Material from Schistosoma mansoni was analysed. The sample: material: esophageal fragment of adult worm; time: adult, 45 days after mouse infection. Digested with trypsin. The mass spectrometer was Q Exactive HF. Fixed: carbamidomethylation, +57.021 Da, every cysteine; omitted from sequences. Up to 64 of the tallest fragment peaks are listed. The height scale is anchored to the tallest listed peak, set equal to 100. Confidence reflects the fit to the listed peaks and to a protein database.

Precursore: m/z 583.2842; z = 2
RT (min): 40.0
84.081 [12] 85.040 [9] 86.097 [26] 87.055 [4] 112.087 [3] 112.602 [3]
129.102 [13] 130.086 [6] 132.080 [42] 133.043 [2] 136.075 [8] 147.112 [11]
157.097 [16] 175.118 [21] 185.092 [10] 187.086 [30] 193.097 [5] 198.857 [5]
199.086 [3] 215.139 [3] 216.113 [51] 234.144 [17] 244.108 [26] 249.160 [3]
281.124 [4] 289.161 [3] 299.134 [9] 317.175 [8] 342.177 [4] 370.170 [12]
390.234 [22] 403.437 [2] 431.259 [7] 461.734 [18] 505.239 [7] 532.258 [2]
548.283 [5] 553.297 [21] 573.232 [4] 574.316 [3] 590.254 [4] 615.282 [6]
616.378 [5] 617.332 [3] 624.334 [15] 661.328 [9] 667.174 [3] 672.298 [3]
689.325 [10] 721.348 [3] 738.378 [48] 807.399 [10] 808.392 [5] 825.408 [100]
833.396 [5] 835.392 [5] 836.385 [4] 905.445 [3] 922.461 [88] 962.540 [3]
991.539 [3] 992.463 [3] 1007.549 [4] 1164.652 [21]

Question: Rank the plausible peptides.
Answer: GWPSNAYGVSK
Confidence: 99%

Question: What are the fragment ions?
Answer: y8 at 825.408, y9 at 922.461, a2 at 216.113, y7 at 738.378, b2 at 244.108, y4 at 390.234, y5 at 553.297, y9(2+) at 461.734, y2 at 234.144, GV internal at 157.097, y6 at 624.334, y1-H2O at 129.102, imm K-NH3 at 84.081, PSNA internal at 370.170, y1 at 147.112, PS internal at 185.092, y8-H2O at 807.399, PSN internal at 299.134, imm Y at 136.075, y1-NH3 at 130.086, imm N at 87.055, PSNAYG internal at 590.254, PSN-H2O internal at 281.124, y7-NH3 at 721.348

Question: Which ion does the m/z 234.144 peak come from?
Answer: m/z 234.144 is identified as y2, representing the last 2 residues (SK), charge 1+.

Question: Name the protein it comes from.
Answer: carbonyl reductase (NADPH) (G4VQT7), residues 188 to 198 (shared; other genes: 2).

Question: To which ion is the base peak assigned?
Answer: m/z 825.408: y8, the last 8 residues (SNAYGVSK), charge 1+.